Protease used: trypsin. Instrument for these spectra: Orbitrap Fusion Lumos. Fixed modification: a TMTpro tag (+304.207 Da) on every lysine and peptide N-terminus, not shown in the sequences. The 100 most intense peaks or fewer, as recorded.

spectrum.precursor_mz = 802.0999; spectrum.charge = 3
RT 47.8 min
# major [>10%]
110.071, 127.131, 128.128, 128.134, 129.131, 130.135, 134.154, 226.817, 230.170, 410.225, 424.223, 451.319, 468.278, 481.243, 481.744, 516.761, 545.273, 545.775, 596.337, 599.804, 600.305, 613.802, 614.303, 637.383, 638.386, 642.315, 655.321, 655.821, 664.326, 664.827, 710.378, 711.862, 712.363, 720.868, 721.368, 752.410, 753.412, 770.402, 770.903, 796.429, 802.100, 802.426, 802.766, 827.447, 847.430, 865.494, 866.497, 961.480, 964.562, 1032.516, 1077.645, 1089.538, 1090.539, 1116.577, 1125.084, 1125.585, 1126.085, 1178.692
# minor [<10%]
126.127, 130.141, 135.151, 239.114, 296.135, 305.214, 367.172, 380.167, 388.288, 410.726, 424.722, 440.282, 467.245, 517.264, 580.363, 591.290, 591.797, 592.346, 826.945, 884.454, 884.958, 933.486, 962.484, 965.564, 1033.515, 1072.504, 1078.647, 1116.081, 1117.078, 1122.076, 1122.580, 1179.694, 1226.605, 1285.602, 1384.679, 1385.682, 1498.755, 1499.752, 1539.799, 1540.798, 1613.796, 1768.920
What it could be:
#1 YQGGHNAGHTLVINGEK as its M+1 isotope: highly likely
Chemical formula: C93[13C]14H169N27[15N]4O31
Monoisotopic mass: 2402.2952 Da
Backbone bonds with an ion: 15 of 16
Precursor neutral mass: 2403.278 Da (M+1 peak)
Fragment matches: immonium H at 110.071; tag reporter at 126.127; tag reporter at 127.131; tag reporter at 128.128; tag reporter at 128.134; tag reporter at 129.131; tag reporter at 130.135; tag reporter at 130.141; tag reporter at 134.154; tag reporter at 135.151; HT internal at 239.114; GHT internal at 296.135; cleaved tag at 305.214; AGHT internal at 367.172; QGGH internal at 380.167; b5^2+ at 424.223; b5^2+ 13C at 424.722; a1 at 440.282; y1 at 451.319; b1 at 468.278; b6^2+ at 481.243; b6^2+ 13C at 481.744; b7^2+ at 516.761; b7^2+ 13C at 517.264; b8^2+ at 545.273; b8^2+ 13C at 545.775; y2 at 580.363; b2 at 596.337; b9^2+ at 613.802; b9^2+ 13C at 614.303; y3 at 637.383; y3 13C at 638.386; b10-18^2+ at 655.321; b10-18^2+ 13C at 655.821; b10^2+ at 664.326; b10^2+ 13C at 664.827; b4 at 710.378; b11-18^2+ at 711.862; b11-18^2+ 13C at 712.363; b11^2+ at 720.868; b11^2+ 13C at 721.368; b12^2+ at 770.402; b12^2+ 13C at 770.903; b13^2+ at 826.945; b13^2+ 13C at 827.447; b5 at 847.430; a6 at 933.486; b6 at 961.480; b6 13C at 962.484; b7 at 1032.516; b7 13C at 1033.515; b8-17 at 1072.504; b8 at 1089.538; b8 13C at 1090.539; b9 at 1226.605; b12 at 1539.799; b12 13C at 1540.798